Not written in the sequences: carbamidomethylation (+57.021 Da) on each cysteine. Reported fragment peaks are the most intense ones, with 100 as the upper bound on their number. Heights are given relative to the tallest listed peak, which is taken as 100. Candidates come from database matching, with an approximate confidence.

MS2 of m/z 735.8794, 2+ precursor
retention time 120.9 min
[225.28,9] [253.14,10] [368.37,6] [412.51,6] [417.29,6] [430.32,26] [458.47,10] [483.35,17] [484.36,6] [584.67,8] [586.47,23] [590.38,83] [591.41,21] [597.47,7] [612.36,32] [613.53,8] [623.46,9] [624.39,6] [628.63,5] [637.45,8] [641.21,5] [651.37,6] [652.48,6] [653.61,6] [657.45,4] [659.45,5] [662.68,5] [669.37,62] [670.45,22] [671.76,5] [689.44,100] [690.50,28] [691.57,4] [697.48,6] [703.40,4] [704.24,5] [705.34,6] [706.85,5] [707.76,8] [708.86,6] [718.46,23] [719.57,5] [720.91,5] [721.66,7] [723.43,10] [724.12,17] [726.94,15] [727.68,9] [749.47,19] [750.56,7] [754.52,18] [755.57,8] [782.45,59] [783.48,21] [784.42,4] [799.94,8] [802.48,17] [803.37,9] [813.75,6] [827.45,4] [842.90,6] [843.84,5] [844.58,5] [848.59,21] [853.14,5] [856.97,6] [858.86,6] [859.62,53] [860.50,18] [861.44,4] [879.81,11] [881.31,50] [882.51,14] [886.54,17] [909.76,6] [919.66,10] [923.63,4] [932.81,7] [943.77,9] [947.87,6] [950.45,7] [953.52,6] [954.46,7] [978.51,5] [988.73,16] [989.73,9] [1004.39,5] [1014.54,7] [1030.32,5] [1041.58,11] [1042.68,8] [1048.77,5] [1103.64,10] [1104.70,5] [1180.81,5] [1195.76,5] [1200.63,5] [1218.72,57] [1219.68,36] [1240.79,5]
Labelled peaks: 430.32: y4 | 590.38: y5 | 689.44: y6 | 802.48: y7 | 859.62: y8 | 1103.64: y10 | 1218.72: y11 | 253.14: b2 | 368.37: b3 | 483.35: b4 | 612.36: b5 | 669.37: b6 | 782.45: b7 | 1041.58: b9 | 1200.63: y11-H2O | 651.37: b6-H2O | 225.28: a2 | 726.94: precursor-H2O++ | 484.36: b4 iso1 | 591.41: y5 iso1 | 613.53: b5 iso1 | 670.45: b6 iso1 | 690.50: y6 iso1 | 783.48: b7 iso1 | 803.37: y7 iso1 | 860.50: y8 iso1 | 1042.68: b9 iso1 | 1104.70: y10 iso1 | 1219.68: y11 iso1
Sequence: [Delta:H(2)C(2)]-IIDDEGIVCPVSK
Reliability: 90%
Mods: an acetaldehyde adduct on the N-terminus
Source protein: Glycine--tRNA ligase (glyQS, A6QHA8)
Position in protein: 129-141
Organism: Staphylococcus aureus
Neutral mass: 1469.744 Da
Order not shown by the fragments: I1-I2, P10-K13

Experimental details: The analysed material came from Staphylococcus aureus subsp. aureus str. Newman. The digesting enzyme was trypsin. Peptides were fragmented with CID. Fragment m/z values are accurate only to about 0.5.